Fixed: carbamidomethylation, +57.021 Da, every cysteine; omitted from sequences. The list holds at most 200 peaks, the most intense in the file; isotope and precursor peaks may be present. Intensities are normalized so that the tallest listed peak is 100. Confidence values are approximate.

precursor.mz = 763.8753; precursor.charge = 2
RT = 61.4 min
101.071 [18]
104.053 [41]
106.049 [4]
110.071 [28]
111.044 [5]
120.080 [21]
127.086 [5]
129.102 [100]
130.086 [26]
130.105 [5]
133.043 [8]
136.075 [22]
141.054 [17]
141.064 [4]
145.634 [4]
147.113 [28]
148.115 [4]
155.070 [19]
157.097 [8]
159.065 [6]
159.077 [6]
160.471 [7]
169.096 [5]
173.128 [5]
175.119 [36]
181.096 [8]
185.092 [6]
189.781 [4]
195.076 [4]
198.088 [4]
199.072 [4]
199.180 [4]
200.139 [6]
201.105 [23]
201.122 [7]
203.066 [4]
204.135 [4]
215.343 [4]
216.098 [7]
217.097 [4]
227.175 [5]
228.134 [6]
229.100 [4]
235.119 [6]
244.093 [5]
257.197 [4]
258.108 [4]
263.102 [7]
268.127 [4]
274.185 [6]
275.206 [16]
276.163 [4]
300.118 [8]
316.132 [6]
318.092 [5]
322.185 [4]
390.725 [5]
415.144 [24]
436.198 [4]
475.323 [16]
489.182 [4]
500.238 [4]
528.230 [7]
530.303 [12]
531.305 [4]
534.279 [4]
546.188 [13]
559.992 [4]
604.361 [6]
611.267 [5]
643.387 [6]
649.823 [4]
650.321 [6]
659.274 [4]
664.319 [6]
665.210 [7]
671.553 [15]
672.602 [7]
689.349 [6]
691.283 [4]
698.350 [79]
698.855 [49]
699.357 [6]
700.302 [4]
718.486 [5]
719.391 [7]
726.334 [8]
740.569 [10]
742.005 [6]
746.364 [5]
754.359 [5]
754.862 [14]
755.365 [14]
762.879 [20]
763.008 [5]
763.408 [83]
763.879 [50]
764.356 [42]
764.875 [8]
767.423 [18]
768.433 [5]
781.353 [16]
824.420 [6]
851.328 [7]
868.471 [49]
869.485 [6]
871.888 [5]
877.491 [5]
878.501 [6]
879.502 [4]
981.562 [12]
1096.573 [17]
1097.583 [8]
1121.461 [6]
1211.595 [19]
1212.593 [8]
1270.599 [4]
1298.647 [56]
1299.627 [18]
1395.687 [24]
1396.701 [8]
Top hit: MPSDDITYESLKK 99%
Formula: C66H107N15O24S; Calculated monoisotopic mass: 1525.7334 Da; Explained intensity: 52%; Bonds covered: 11 of 12; Protein: Protein disulfide-isomerase-like protein of the testis (PDILT, Q8N807)
Peaks accounted for: imm(M) (104.053) | y1-H2O (129.102) | y1-NH3 (130.086) | y1-H2O iso1 (130.105) | imm(Y) (136.075) | y1 (147.113) | y1 iso1 (148.115) | int(PS-CO) (157.097) | int(SL-CO) (173.128) | int(PS) (185.092) | a2 (201.105) | int(SL) (201.122) | int(SD) (203.066) | b2 (229.100) | y2-H2O (257.197) | y2 (275.206) | int(PSD) (300.118) | b3 (316.132) | int(SDD) (318.092) | int(PSDD) (415.144) | y4 (475.323) | int(PSDDI) (528.230) | b5 (546.188) | y5 (604.361) | y11 2+ (649.823) | y11 2+ iso1 (650.321) | b6 (659.274) | y12-H2O 2+ (689.349) | y12 2+ (698.350) | y12 2+ iso1 (698.855) | y12 2+ iso2 (699.357) | precursor-H2O 2+ (754.862) | precursor-NH3 2+ (755.365) | y6 (767.423) | y7 (868.471) | y8 (981.562) | y9 (1096.573) | y9 iso1 (1097.583) | b10-H2O (1121.461) | y10 (1211.595) | y10 iso1 (1212.593) | y11 (1298.647) | y12 (1395.687) | y12 iso1 (1396.701)

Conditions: Organism of origin: Homo sapiens. Sample details: material: ejaculated spermatozoa. The digesting enzyme was trypsin. MS2 fragmentation method: HCD.